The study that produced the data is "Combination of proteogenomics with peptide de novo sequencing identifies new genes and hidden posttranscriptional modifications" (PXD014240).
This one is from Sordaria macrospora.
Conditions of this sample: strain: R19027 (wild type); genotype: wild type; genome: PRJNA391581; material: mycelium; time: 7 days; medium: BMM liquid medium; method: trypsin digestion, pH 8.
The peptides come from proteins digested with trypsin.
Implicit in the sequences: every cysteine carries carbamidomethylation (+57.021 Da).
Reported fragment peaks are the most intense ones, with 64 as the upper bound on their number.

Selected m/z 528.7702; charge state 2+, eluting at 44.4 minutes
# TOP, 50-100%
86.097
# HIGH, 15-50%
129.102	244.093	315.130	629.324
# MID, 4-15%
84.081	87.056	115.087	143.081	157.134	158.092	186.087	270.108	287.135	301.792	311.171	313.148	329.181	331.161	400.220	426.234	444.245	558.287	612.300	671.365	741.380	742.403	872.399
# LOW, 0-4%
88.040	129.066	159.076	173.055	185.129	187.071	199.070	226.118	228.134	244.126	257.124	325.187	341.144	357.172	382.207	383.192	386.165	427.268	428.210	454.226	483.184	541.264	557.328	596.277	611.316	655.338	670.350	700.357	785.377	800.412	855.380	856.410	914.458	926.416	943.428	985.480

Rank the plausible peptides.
{"ADQIELDPR": "99%"}

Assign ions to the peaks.
86.10 immonium L/I | 88.04 immonium D | 158.09 y1-NH3 | 159.08 a2 | 187.07 b2 | 287.14 a3 | 315.13 b3 | 400.22 a4 | 428.21 b4 | 611.32 y5-H2O | 612.30 y5-NH3 | 629.32 y5 | 670.35 b6 | 742.40 y6 | 785.38 b7 | 985.48 y8

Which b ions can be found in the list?
b2, b3, b4, b6 and b7.

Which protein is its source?
Uncharacterized protein (SMACR_07789, A0A8S8ZIH8), residues 54 to 62.

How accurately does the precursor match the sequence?
theoretical_mz=528.7696; error=+1.0 ppm.